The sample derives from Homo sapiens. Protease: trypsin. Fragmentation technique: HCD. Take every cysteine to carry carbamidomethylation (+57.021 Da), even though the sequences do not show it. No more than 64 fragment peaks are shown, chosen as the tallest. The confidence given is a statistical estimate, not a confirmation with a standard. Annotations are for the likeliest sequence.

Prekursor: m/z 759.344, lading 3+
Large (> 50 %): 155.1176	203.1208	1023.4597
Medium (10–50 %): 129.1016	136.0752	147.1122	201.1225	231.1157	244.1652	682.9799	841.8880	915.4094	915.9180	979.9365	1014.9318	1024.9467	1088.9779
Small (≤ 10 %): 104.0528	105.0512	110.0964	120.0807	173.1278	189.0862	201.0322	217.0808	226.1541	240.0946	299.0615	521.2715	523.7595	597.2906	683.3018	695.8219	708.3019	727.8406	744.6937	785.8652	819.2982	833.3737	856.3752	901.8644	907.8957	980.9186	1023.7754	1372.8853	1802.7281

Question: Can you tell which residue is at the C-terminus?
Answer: Residue: lysine (K).

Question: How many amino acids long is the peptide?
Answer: It contains 18 residues.

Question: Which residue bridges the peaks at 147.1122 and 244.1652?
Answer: Gap: 97.0530 | Match: proline (P) | Residue mass: 97.0528

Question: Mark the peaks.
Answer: immonium M = 104.0528, immonium F = 120.0807, y1-H2O = 129.1016, immonium Y = 136.0752, y1 = 147.1122, internal-SE-CO = 189.0862, a2 = 203.1208, internal-SE = 217.0808, y2-H2O = 226.1541, b2 = 231.1157, y2 = 244.1652, y4 = 521.2715, y9 2+ = 597.2906, b6 = 708.3019, y11 2+ = 727.8406, y13-NH3 2+ = 833.3737, y13 2+ = 841.8880, y15 2+ = 979.9365, y16 2+ = 1023.4597, y17 2+ = 1088.9779

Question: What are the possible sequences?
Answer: VMSEFNNNFRQQMENYPK [99%]

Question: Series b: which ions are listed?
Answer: b2 and b6.